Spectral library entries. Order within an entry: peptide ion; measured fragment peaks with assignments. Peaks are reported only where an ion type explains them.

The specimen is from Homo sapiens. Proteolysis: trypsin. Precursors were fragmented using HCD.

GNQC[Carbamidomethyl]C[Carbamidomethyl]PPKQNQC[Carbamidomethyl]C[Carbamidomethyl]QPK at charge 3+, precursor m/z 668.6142
101.07 13 Imm-Q
129.10 11 y1-H2O
133.04 10 Imm-C(cam)
155.04 8 b2-NH3
172.07 14 b2
226.15 12 y2-H2O
244.17 27 y2
283.10 17 b3-NH3
289.10 5 internal-QC[Carbamidomethyl]
300.13 14 b3
321.07 7 internal-C[Carbamidomethyl]C[Carbamidomethyl]
323.21 11 internal-PPK
354.21 4 y3-H2O
443.13 6 b4-NH3
460.16 6 b4
532.26 4 y4
595.77 6 y9++
644.30 19 y10++
684.31 16 y11-NH3++
692.29 10 y5
692.83 100 y11++
764.33 9 y12-NH3++
772.84 12 y12++
852.86 11 y13++
908.37 6 y14-NH3++
934.38 8 y7
1062.43 6 y8
1287.59 6 y10
Conf.: secure

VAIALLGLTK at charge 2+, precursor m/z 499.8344
129.10 36 y1-H2O
130.09 18 y1-NH3
143.12 100 a2
147.11 27 y1
171.11 52 b2
248.16 13 y2
284.20 12 b3
298.21 5 internal-IAL
355.23 14 b4
418.26 20 y4
440.32 7 a5
468.32 8 b5
531.35 18 y5
644.43 29 y6
698.44 30 y7-NH3
715.47 50 y7
828.55 27 y8
899.59 15 y9
Conf.: secure